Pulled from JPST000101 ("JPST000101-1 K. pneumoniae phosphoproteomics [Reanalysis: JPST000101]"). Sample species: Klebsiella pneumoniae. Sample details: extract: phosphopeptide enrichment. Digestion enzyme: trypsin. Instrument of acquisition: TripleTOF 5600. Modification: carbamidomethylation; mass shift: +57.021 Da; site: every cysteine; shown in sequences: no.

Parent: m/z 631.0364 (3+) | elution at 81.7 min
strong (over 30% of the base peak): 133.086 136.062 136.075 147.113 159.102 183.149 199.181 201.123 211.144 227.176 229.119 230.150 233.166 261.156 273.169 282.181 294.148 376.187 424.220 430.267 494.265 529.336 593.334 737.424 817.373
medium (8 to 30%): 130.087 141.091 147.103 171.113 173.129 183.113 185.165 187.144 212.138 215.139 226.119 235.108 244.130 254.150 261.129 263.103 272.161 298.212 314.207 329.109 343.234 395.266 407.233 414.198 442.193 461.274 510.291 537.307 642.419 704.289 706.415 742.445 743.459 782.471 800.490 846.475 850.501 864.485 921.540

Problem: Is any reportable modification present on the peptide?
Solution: No modification to report.

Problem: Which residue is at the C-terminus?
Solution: Lysine, symbol K.

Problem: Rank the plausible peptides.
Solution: LIAYPIAVEALSLIYNK - 99%

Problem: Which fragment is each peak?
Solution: [(147.113, "y1"), (261.156, "y2"), (424.220, "y3"), (537.307, "y4"), (737.424, "y6"), (850.501, "y7"), (921.540, "y8"), (227.176, "b2"), (298.212, "b3"), (461.274, "b4"), (742.445, "b7"), (130.087, "y1-NH3"), (244.130, "y2-NH3"), (199.181, "a2"), (254.150, "internal-ALS-H2O"), (272.161, "internal-ALS"), (282.181, "internal-PIA"), (314.207, "internal-LSL"), (510.291, "internal-PIAVE"), (136.075, "Y immonium")]

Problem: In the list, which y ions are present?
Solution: y1, y2, y3, y4, y6, y7 and y8.

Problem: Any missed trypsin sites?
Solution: Missed sites: 0.

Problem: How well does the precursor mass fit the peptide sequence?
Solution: The mass error is +0.4 ppm, as the calculated m/z is 631.0362.